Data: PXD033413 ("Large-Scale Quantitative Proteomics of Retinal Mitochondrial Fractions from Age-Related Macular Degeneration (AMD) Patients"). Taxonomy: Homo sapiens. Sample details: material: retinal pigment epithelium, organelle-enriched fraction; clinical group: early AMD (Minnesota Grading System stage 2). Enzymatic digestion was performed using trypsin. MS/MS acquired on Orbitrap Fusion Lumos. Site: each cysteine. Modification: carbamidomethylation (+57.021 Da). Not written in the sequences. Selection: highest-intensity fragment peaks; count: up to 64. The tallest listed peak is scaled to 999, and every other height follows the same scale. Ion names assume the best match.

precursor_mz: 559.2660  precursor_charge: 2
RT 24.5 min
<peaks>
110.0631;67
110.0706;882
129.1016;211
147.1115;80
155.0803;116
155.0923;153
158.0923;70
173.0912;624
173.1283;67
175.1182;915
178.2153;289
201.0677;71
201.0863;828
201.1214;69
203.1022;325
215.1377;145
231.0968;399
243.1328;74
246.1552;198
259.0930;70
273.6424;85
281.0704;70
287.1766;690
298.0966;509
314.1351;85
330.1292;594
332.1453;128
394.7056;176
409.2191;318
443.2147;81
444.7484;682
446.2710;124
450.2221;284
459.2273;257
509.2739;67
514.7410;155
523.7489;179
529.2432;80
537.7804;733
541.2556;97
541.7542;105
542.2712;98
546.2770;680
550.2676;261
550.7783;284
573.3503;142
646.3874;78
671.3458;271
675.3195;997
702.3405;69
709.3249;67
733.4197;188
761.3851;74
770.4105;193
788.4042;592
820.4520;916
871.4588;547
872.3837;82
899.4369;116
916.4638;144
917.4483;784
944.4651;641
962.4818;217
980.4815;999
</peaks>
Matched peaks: 175.1182 y1; 246.1552 y2; 409.2191 y3; 546.2770 y4; 273.6424 y4^2; 675.3195 y5; 788.4042 y6; 394.7056 y6^2; 917.4483 y7; 459.2273 y7^2; 523.7489 y8^2; 201.0863 b2; 330.1292 b3; 443.2147 b4; 872.3837 b7; 158.0923 y1-NH3; 899.4369 y7-H2O; 450.2221 y7-H2O^2; 514.7410 y8-H2O^2; 173.0912 a2; 215.1377 EI-CO internal; 231.0968 EE-CO internal; 243.1328 EI internal; 259.0930 EE internal; 110.0706 imm H
Peptide: AEEIEHYAR, almost certain
Molecular formula: C48H72N14O17
Monoisotopic mass: 1116.5200 Da
Error: -2.3 ppm
Matched intensity: 49%
Cleavages seen: 8 of 8
Taxon: Homo sapiens